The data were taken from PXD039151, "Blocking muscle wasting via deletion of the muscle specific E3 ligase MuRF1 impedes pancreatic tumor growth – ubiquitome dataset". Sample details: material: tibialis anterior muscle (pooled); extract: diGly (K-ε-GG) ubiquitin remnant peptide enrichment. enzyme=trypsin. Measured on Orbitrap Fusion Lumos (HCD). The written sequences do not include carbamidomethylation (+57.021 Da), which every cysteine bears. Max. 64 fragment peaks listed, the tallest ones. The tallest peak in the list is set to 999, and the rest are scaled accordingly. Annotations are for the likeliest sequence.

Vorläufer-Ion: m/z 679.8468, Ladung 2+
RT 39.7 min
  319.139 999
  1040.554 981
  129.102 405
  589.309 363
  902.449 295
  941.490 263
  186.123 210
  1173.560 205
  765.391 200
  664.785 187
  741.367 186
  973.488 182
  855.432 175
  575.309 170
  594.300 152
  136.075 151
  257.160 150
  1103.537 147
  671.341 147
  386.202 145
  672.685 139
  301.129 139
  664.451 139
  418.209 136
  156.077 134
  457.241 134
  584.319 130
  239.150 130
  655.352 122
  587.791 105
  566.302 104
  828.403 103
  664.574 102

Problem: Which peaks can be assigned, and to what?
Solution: y_2 319.139, b_10 1040.554, b_11++ 589.309, y_7 902.449, b_9 941.490, b_2 186.123, y_10 1173.560, y_6 765.391, b_7 741.367, y_8 973.488, b_6 594.300, imm. Y 136.075, b_3 257.160, b_4 386.202, y_2-H2O 301.129, y_3 418.209, b_5 457.241, b_3-H2O 239.150, a_6 566.302, b_8 828.403

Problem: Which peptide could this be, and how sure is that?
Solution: GKAEAHFSLVHY 0.99

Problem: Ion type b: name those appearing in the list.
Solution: b2, b3, b4, b5, b6, b7, b8, b9, b10 and b11.

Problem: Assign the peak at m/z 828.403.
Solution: m/z 828.403, ion b_8, the first 8 residues (GKAEAHFS), charge 1+.

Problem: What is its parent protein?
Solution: Myosin-3 (Myh3, P13541), residues 572 to 583; it is shared, with other genes numbering 3.